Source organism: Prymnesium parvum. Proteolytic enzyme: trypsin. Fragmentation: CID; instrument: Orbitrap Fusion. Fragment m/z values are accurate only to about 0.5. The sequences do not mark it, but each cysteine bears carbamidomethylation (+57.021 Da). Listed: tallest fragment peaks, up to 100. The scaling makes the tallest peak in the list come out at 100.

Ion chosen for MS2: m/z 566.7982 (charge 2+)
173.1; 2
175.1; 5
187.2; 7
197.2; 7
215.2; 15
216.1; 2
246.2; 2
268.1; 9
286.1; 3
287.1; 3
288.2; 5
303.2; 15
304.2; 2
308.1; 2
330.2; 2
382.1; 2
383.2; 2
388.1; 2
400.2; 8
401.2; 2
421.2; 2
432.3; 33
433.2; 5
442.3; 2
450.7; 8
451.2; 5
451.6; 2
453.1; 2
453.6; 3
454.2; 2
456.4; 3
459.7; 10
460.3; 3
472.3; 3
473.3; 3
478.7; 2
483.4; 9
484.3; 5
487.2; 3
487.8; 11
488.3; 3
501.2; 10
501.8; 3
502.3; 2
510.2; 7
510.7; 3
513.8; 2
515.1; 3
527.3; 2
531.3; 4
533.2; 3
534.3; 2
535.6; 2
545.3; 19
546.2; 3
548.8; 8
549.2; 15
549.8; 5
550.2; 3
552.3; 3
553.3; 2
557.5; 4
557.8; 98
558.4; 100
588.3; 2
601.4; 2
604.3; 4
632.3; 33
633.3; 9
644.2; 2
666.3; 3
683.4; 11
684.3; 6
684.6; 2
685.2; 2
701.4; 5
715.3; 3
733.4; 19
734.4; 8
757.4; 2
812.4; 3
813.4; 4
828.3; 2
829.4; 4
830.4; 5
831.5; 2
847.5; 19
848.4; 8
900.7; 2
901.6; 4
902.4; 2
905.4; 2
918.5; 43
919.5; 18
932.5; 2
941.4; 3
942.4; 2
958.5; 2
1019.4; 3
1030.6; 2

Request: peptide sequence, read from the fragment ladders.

For precursor m/z 566.7982 and charge 2+: neutral mass 1131.582 Da.

The y ions, taken from the C-terminus, build up from water plus a proton (19.018):
y1 175.1: +156.1 = R
y2 303.2: +128.1 = K/Q
y3 432.3: +129.1 = E
y4 545.3: +113.0 = L/I
y5 632.3: +87.0 = S
y6 733.4: +101.1 = T
y7 847.5: +114.1 = N
y8 918.5: +71.0 = A
Last y ion to MH+: 214.1 = maybe D + V, or L/I + T; order not shown

b ladder, starting at 1.007 for a proton, read from the N-terminus:
b2 215.2: +214.2 = maybe D + V, or L/I + T; order not shown
b4 400.2: +185.0 = maybe A + N, or G + K/Q; order not shown
b5 501.2: +101.0 = T
b6 588.3: +87.1 = S
b7 701.4: +113.1 = L/I
b9 958.5: +257.1 = maybe A + W, or C(+57.02) + P, or E + K/Q, or R + T; order not shown
Spacing between the final b ion and MH+ minus water: 156.1 = R

From these steps alone: [gap 214.2]ANTSLE(K/Q)R. Read L as L or I.

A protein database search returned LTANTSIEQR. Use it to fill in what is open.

Gap 214.2 -> LT (214.132)
Peptide mass: 1131.588 Da (calculated).

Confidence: 99%
Labelled peaks:
y(1) +R: 175.1
y(2) +Q: 303.2
y(3) +E: 432.3
y(4) +I: 545.3
y(5) +S: 632.3
y(6) +T: 733.4
y(7) +N: 847.5
y(8) +A: 918.5
y(8)^2: 459.7
y(9)^2 +T: 510.2
b(2) +LT: 215.2
b(4) +AN: 400.2
b(5) +T: 501.2
b(6) +S: 588.3
b(7) +I: 701.4
b(9) +EQ: 958.5
y(6)-H2O: 715.3
y(7)-H2O: 829.4
y(8)-H2O^2: 450.7
b(2)-H2O: 197.2
b(3)-H2O: 268.1
b(4)-NH3: 383.2
b(5)-H2O: 483.4
b(7)-H2O: 683.4
b(8)-H2O: 812.4
b(8)-NH3: 813.4
b(9)-NH3: 941.4
a(2): 187.2
a(5): 473.3
precursor-H2O^2: 557.8
b(4)+i: 401.2
y(3)+i: 433.2
y(4)+i: 546.2
y(5)+i: 633.3
b(7)-H2O+i: 684.3
y(6)+i: 734.4
y(7)+i: 848.4
y(8)+i: 919.5
b(9)-NH3+i: 942.4